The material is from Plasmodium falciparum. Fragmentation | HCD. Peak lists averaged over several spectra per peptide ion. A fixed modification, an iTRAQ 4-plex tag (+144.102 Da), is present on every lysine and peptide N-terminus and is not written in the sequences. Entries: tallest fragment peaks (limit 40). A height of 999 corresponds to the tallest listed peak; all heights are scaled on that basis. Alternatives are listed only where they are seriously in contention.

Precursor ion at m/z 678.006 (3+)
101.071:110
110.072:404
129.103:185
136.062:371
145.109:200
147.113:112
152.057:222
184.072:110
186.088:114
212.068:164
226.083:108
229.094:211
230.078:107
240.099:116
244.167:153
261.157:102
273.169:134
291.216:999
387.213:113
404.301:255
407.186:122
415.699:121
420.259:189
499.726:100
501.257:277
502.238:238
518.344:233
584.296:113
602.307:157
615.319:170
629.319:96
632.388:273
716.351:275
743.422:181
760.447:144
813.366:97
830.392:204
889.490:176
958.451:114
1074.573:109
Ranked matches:
1. QNNTNNQGQEQNNIK (0.99)
Mods: only the fixed ones; Chemical formula: C75[13C]6H134N28[15N]2O31; Matched intensity: 58%; Cleavages seen: 13 of 14
Interpreted peaks:
291.216: y1 +K
404.301: y2 +I
518.344: y3 +N
632.388: y4 +N
760.447: y5 +Q
889.490: y6 +E
1074.573: y8 +GQ
273.169: b1 +Q
387.213: b2 +N
501.257: b3 +N
602.307: b4 +T
716.351: b5 +N
830.392: b6 +N
958.451: b7 +Q
743.422: y5-NH3
584.296: b4-H2O
813.366: b6-NH3
186.088: int QG
229.094: int NN
101.071: immonium Q
145.109: whole tag